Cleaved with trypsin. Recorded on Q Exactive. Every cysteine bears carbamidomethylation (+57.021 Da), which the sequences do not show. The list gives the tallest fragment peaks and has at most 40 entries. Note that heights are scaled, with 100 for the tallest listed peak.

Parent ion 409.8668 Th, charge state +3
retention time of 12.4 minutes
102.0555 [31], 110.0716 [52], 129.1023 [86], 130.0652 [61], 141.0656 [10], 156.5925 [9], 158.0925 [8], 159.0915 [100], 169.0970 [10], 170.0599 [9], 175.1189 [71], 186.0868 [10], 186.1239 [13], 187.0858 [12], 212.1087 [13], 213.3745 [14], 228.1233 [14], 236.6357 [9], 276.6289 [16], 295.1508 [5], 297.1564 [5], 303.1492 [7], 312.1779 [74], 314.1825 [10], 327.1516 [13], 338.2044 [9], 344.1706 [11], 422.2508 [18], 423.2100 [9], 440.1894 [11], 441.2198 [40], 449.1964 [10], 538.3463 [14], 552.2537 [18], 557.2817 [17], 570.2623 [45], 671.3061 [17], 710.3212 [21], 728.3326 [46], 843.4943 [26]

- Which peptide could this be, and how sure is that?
  KGGAWGTEEHR
Confidence in the match: 0.99

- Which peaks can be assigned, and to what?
  102.0555 (imm(E)) | 110.0716 (imm(H)) | 156.5925 (y(2)²⁺) | 158.0925 (y(1)-NH3) | 159.0915 (imm(W)) | 169.0970 (b(2)-NH3) | 175.1189 (y(1)) | 186.0868 (int. GGA) | 186.1239 (b(2)) | 212.1087 (y(3)-H2O²⁺) | 276.6289 (y(4)-H2O²⁺) | 295.1508 (y(2)-NH3) | 297.1564 (b(4)-NH3) | 312.1779 (y(2)) | 314.1825 (b(4)) | 327.1516 (y(5)-H2O²⁺) | 423.2100 (y(3)-H2O) | 441.2198 (y(3)) | 449.1964 (y(7)-NH3²⁺) | 552.2537 (y(4)-H2O) | 557.2817 (b(6)) | 570.2623 (y(4)) | 671.3061 (y(5)) | 710.3212 (y(6)-H2O) | 728.3326 (y(6))

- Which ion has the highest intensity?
  m/z 159.0915 corresponds to imm(W), i.e. the immonium ion of tryptophan.

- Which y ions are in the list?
  y1, y2, y3, y4, y5 and y6.

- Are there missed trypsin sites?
  Uncut after K1; total 1.